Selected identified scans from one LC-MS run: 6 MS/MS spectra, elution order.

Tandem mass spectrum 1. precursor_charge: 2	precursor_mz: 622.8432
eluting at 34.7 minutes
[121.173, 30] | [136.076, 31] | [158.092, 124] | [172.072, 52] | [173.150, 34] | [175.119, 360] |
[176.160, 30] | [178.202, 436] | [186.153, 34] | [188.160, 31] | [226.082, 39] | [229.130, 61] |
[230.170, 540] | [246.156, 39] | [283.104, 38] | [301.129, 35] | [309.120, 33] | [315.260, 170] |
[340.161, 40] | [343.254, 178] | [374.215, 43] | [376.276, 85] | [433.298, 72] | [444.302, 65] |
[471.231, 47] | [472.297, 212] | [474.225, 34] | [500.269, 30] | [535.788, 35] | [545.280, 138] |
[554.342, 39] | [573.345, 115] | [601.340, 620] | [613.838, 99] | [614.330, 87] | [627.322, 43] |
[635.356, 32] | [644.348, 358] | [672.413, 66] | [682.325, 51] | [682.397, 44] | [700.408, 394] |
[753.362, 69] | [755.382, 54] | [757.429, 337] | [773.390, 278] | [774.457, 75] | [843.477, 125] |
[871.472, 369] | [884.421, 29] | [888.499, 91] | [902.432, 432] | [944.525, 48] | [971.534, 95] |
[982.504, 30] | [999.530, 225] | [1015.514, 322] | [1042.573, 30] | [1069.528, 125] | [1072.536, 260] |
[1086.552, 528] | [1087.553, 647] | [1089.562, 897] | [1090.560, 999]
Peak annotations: 158.092 = y1-NH3+ | 172.072 = internal GN | 175.119 = y1+ | 229.130 = y2-NH3+ | 230.170 = whole tag | 246.156 = y2+ | 315.260 = a1+ | 343.254 = b1+ | 374.215 = y3+ | 444.302 = a2+ | 471.231 = y4-NH3+ | 472.297 = b2+ | 545.280 = y5+ | 573.345 = a3+ | 601.340 = b3+ | 613.838 = prec-H2O++ | 614.330 = prec-NH3++ | 627.322 = y6-NH3+ | 644.348 = y6+ | 672.413 = a4+ | 682.397 = b4-H2O+ | 700.408 = b4+ | 755.382 = y7-H2O+ | 757.429 = b5+ | 773.390 = y7+ | 843.477 = a6+ | 871.472 = b6+ | 884.421 = y8-H2O+ | 902.432 = y8+ | 971.534 = a7+ | 982.504 = b7-NH3+ | 999.530 = b7+
Likeliest peptide: (tmt)-LEEVGNQAR 99%

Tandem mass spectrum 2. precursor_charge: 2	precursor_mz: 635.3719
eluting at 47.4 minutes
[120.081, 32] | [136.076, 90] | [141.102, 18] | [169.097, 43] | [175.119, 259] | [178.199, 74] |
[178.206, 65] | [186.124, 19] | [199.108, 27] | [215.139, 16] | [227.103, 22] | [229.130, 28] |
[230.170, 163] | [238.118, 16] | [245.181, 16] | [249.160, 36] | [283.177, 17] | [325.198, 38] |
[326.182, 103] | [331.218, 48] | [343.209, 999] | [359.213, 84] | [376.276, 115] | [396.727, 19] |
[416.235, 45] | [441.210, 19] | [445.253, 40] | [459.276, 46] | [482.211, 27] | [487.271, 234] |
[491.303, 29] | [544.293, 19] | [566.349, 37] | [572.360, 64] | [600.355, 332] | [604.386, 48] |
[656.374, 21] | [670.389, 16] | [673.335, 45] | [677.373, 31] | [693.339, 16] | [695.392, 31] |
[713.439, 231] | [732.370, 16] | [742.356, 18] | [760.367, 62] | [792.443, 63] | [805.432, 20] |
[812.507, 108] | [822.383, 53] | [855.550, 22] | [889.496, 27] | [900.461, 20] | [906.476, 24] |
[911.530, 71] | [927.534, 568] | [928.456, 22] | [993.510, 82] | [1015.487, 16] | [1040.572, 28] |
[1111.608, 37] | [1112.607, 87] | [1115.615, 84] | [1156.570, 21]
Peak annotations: 141.102 = internal PA-CO | 169.097 = internal PA | 175.119 = y1+ | 229.130 = y2-NH3+ | 230.170 = whole tag | 325.198 = y3-H2O+ | 326.182 = y3-NH3+ | 331.218 = a1+ | 343.209 = y3+ | 359.213 = b1+ | 416.235 = b2+ | 441.210 = y4-NH3+ | 459.276 = a3+ | 487.271 = b3+ | 572.360 = a4+ | 600.355 = b4+ | 670.389 = y6+ | 713.439 = b5+ | 812.507 = b6+ | 911.530 = y9+ | 927.534 = b7+
Likeliest peptide: (tmt)-EGAIIVDPAR 99%

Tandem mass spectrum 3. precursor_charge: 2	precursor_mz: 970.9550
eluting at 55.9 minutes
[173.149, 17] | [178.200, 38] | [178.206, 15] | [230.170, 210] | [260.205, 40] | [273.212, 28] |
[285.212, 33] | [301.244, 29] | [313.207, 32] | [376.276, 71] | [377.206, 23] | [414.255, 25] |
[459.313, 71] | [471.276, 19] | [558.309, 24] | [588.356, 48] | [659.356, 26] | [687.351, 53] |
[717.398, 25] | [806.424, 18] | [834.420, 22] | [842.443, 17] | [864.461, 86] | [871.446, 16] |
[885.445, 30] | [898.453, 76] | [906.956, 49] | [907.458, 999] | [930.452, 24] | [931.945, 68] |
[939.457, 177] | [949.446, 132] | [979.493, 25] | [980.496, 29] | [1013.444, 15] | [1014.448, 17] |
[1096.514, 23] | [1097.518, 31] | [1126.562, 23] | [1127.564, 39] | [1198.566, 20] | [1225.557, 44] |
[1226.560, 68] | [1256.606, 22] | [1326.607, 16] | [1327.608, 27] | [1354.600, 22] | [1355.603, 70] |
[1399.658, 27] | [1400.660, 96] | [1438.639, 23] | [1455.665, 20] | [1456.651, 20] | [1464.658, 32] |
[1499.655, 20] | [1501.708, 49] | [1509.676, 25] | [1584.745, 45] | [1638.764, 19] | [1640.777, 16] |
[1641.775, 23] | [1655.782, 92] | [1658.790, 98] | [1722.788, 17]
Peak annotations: 230.170 = whole tag | 376.276 = y1+ | 377.206 = b1+ | 414.255 = b2-CH4SO+ | 459.313 = y2-CH4SO+ | 471.276 = b3-CH4SO+ | 558.309 = b4-CH4SO+ | 588.356 = y3-CH4SO+ | 687.351 = b5-CH4SO+ | 717.398 = y4-CH4SO+ | 834.420 = b6-CH4SO+ | 864.461 = y5-CH4SO+ | 949.446 = b7-CH4SO+ | 979.493 = y6-CH4SO+ | 980.496 = y6-CH4SO+ M+1 | 1013.444 = b7+ | 1014.448 = b7+ M+1 | 1096.514 = b8-CH4SO+ | 1097.518 = b8-CH4SO+ M+1 | 1126.562 = y7-CH4SO+ | 1225.557 = b9-CH4SO+ | 1354.600 = b10-CH4SO+ | 1399.658 = y10-CH4SO+
Likeliest peptide: (tmt)-M(ox)TGSEFDFEEM(ox)K(tmt) 90%

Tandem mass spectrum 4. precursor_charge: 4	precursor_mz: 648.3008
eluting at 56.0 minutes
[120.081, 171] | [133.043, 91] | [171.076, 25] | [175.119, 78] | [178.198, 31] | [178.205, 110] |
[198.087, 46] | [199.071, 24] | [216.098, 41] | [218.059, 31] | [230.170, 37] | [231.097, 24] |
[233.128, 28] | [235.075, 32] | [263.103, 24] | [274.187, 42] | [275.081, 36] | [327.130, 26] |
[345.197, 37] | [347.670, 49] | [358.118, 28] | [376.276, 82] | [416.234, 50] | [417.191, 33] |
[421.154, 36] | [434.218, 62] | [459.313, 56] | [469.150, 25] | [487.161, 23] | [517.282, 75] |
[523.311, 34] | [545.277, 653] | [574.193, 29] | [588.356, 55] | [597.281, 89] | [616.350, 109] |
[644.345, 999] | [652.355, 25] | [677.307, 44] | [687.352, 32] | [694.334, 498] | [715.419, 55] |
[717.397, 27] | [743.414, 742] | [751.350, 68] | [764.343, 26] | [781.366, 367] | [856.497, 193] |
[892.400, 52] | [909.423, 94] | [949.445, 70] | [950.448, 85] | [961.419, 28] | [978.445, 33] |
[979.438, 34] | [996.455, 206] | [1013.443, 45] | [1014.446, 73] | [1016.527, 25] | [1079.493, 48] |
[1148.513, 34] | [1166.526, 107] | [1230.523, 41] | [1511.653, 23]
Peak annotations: 133.043 = immonium C(cam) | 175.119 = y1+ | 198.087 = internal SQ-H2O | 216.098 = internal SQ | 218.059 = internal C(cam)G | 230.170 = whole tag | 231.097 = internal TE | 235.075 = internal SM(ox) | 274.187 = y2+ | 275.081 = internal C(cam)GG | 345.197 = b1+ | 347.670 = y5++ | 416.234 = b2+ | 417.191 = y3-NH3+ | 421.154 = internal PYC(cam) | 434.218 = y3+ | 517.282 = a3+ | 545.277 = b3+ | 597.281 = y4+ | 616.350 = a4+ | 644.345 = b4+ | 677.307 = y5-NH3+ | 694.334 = y5+ | 715.419 = a5+ | 743.414 = b5+ | 764.343 = y6-NH3+ | 781.366 = y6+ | 856.497 = b6+ | 892.400 = y7-NH3+ | 909.423 = y7+ | 978.445 = y8-H2O+ | 979.438 = y8-NH3+ | 996.455 = y8+ | 1014.446 = y18-H2O++ | 1016.527 = b7+ | 1079.493 = y9-CH4SO+ | 1166.526 = y10-CH4SO+ | 1230.523 = y10+
Likeliest peptide: (tmt)-DAEVVLC(cam)GGTESM(ox)SQSPYC(cam)VR 99%

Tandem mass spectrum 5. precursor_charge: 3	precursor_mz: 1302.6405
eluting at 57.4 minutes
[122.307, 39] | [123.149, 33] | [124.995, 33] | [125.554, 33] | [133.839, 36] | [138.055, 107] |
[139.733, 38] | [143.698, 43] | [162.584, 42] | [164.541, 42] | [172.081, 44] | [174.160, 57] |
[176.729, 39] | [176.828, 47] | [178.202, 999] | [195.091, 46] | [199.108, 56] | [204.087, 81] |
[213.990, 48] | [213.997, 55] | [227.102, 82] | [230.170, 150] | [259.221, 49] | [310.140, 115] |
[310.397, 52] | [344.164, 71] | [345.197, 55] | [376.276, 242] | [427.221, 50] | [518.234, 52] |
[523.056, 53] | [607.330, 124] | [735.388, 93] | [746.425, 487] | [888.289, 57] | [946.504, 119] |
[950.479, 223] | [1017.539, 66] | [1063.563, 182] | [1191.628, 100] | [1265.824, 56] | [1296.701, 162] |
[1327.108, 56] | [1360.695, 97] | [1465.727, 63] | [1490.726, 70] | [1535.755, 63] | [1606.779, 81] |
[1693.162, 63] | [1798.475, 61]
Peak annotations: 230.170 = whole tag | 344.164 = internal PVM(ox) | 345.197 = b1+ | 376.276 = y1+ | 427.221 = internal PETV | 607.330 = b3+ | 735.388 = b4+ | 746.425 = y5+ | 946.504 = y7+ | 950.479 = b6+ | 1017.539 = y8+ | 1063.563 = b7+ | 1191.628 = b8+ | 1296.701 = y11-CH4SO+ | 1360.695 = y11+ | 1535.755 = b12+ | 1606.779 = b13+
Likeliest peptide: (tmt)-DYVQSQLQGSEAAPETVEPSEAPVM(ox)AAEPTGDK(tmt) 90%

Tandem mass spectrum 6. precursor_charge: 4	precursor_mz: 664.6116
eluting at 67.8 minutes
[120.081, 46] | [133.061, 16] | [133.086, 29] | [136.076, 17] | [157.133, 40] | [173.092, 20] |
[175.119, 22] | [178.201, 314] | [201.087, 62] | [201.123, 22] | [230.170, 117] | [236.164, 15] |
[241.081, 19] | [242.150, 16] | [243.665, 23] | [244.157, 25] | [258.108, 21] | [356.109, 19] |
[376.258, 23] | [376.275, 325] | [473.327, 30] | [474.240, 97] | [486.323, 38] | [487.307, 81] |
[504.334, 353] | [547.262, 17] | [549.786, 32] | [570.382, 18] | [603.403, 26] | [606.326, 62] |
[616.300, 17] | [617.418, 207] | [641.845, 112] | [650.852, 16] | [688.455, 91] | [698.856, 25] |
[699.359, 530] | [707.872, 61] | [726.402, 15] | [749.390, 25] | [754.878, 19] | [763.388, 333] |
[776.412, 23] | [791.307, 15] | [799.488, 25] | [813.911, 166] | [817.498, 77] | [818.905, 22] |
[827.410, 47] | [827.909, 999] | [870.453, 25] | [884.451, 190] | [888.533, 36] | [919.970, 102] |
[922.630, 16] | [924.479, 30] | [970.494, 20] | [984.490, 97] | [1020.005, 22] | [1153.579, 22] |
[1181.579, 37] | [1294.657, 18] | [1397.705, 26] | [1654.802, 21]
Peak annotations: 173.092 = internal AE-CO | 201.087 = internal AE | 230.170 = whole tag | 242.150 = internal IQ | 244.157 = y2-NH3++ | 258.108 = internal QE | 376.275 = y1+ | 474.240 = b2+ | 486.323 = y2-H2O+ | 487.307 = y2-NH3+ | 504.334 = y2+ | 549.786 = b7++ | 606.326 = b8++ | 617.418 = y3+ | 641.845 = b9++ | 688.455 = y4+ | 699.359 = b10++ | 726.402 = b4-NH3+ | 754.878 = b11-NH3++ | 763.388 = b11++ | 799.488 = y5-H2O+ | 817.498 = y5+ | 818.905 = b12-H2O++ | 827.909 = b12++ | 884.451 = b13++ | 888.533 = y6+ | 919.970 = b14++ | 984.490 = b15++ | 1020.005 = b16++ | 1397.705 = b10+ | 1654.802 = b12+
Likeliest peptide: (tmt)-EDIRPEEIADQELAEAIQK(tmt) 99%

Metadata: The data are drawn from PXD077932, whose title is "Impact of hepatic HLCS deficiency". The sample is from Mus musculus. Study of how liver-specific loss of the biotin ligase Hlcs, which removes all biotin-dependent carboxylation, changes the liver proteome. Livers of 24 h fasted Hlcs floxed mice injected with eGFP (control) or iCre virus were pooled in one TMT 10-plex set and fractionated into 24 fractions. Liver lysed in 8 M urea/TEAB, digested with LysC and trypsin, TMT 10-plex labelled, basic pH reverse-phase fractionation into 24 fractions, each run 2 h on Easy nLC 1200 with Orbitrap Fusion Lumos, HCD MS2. Recorded for this sample: run type: fraction series; material: liver; genotype: Hlcs floxed; time: 24 h fasted; tmt mix: eGFP-injected control and iCre-injected Hlcs liver knockout; fraction: 21. Proteins were subjected to digestion with trypsin. Acquisition details: instrument Orbitrap Fusion Lumos, fragmentation HCD.